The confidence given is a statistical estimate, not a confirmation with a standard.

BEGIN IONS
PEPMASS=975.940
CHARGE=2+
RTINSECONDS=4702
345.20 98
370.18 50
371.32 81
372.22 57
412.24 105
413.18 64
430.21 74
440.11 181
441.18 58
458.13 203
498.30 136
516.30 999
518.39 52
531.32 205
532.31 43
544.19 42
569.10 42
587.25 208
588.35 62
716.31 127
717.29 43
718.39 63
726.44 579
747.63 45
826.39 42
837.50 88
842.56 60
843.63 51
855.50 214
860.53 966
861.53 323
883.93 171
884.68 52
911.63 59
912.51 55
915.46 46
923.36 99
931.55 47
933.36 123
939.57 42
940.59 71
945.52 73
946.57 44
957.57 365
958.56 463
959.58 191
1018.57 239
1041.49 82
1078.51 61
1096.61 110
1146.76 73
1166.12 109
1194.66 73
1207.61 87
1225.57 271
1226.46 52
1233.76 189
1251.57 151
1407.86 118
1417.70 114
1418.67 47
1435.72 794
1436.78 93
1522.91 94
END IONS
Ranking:
- AIDEDC(pam)SQYEPIPGSQK	fairly high, 90%
Monoisotopic mass: 1949.8677 Da; Matched intensity: 51%; Bond coverage: 11 of 16; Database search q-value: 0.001; Organism: Homo sapiens; Precursor neutral mass: 1949.865 Da; Residues the ladder does not order: P11-I12, P13-K17
Explained peaks: 345.20 y3-NH3 | 412.24 b4-NH3 | 498.30 y5-H2O | 516.30 y5 | 544.19 b5 | 718.39 b6 | 726.44 y7 | 826.39 y14++ | 837.50 y8-H2O | 855.50 y8 | 883.93 y15++ | 915.46 b8-H2O | 931.55 y16-H2O++ | 933.36 b8 | 940.59 y16++ | 1018.57 y9 | 1078.51 b9-H2O | 1096.61 b9 | 1146.76 y10 | 1207.61 b10-H2O | 1225.57 b10 | 1226.46 b10 13C | 1233.76 y11 | 1407.86 y12 | 1417.70 b12-H2O | 1435.72 b12 | 1436.78 b12 13C | 1522.91 y13

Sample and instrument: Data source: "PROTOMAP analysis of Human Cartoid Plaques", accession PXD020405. The sample comes from Homo sapiens. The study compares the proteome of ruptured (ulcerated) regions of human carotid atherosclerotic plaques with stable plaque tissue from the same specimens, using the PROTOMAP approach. Sample conditions: material: carotid atherosclerotic plaque tissue; clinical group: carotid atherosclerosis; method: SDS-PAGE in-gel tryptic digest, label-free LC-MS/MS; fraction: gel band 1. Protease used: trypsin. Frag. method: CID. Low-resolution MS/MS; allow 0.5 m/z on fragment masses.